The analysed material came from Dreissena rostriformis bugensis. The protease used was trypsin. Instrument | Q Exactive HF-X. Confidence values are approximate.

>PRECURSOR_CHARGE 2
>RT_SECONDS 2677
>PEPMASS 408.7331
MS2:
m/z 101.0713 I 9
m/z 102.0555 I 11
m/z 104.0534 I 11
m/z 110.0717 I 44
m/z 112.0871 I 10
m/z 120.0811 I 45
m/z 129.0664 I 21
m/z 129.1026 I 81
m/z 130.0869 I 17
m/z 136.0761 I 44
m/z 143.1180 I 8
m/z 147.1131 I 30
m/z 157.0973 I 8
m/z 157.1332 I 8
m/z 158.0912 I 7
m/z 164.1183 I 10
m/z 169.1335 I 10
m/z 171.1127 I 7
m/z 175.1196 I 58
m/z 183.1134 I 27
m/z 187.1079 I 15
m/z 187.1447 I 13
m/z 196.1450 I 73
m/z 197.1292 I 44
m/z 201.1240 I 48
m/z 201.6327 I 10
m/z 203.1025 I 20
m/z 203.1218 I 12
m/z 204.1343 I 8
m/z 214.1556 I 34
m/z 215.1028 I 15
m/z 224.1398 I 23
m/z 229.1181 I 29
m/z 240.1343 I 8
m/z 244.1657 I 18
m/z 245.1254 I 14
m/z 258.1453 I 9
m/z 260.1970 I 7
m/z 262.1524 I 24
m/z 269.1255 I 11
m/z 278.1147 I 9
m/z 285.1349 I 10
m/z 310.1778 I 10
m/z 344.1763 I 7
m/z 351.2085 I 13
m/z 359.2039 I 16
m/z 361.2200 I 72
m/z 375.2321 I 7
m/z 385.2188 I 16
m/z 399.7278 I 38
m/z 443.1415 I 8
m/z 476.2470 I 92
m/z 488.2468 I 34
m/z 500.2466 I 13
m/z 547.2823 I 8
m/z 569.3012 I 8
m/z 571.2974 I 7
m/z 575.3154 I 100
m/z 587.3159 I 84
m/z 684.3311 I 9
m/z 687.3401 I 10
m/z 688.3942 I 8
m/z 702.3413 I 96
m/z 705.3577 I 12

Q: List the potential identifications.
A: QIVDVSR
Chance of being right: 0.99

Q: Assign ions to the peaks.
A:
| m/z | ion |
|---|---|
| 175.1196 | y1 |
| 262.1524 | y2 |
| 361.2200 | y3 |
| 476.2470 | y4 |
| 575.3154 | y5 |
| 688.3942 | y6 |
| 158.0912 | y1-NH3 |
| 245.1254 | y2-NH3 |
| 224.1398 | b2-H2O |
| 101.0713 | a1 |
| 214.1556 | a2 |
| 399.7278 | p-H2O++ |
| 112.0871 | R-NH3 immonium |

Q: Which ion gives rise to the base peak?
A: At m/z 575.3154: y5, corresponding to the last 5 residues (VDVSR), charge 1+.